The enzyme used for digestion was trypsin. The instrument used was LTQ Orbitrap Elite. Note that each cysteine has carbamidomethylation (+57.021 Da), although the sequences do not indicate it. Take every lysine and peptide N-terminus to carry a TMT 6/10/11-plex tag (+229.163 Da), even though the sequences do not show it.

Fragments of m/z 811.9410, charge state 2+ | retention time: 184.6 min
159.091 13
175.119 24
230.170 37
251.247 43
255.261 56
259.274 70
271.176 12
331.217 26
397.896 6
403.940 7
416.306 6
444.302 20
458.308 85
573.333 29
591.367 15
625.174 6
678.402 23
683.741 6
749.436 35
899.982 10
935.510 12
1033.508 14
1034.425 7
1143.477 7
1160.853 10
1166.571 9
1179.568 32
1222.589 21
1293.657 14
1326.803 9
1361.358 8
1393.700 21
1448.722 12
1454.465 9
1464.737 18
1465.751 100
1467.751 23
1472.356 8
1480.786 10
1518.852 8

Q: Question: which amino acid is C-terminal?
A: R, arginine.

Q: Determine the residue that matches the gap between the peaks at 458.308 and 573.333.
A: Gap: 115.025 | Match: aspartate (D) | Residue mass: 115.027

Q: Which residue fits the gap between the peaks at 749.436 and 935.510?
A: The spacing comes out at 186.074. That corresponds to tryptophan (W), residue mass 186.079.

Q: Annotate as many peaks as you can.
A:
- immonium W, 159.091
- y1, 175.119
- cleaved tag, 230.170
- y2-NH3, 271.176
- b1, 331.217
- a2, 416.306
- b2, 444.302
- y4, 458.308
- y5, 573.333
- b3, 591.367
- b4, 678.402
- b5, 749.436
- b6, 935.510
- y10, 1179.568
- b9, 1222.589

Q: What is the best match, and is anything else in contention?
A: TIFSAWDDGIIR
Match confidence: 99%

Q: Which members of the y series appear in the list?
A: y1, y4, y5 and y10.